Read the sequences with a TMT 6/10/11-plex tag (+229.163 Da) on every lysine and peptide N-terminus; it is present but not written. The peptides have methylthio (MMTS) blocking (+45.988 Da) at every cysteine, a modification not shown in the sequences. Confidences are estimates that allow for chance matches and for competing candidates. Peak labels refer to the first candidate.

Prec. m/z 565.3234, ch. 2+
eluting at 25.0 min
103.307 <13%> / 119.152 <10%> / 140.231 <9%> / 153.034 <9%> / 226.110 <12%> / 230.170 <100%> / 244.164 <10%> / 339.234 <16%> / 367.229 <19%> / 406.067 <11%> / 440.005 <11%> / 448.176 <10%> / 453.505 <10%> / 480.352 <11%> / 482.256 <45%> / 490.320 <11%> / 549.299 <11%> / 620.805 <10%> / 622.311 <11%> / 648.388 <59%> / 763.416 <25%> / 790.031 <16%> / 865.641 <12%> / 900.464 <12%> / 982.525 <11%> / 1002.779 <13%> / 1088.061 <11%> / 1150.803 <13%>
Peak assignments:
230.17,intact tag
339.23,a1
367.23,b1
482.26,b2
490.32,y3
622.31,b4-H2O
648.39,y5
763.42,y6
Call: HDGTGGK
Confidence: favoured, 80%
Lower-ranked matches: other (outside chance, 20%)

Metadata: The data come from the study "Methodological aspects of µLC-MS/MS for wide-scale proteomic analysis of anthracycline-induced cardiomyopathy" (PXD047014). The origin of the sample is Oryctolagus cuniculus. The sample: strain: New Zealand White; material: left ventricular myocardium; tmt channels: daunorubicin-treated and saline control, 3 animals each. The protein sample was treated with trypsin for digestion. Precursors were fragmented using HCD; instrument: Q Exactive.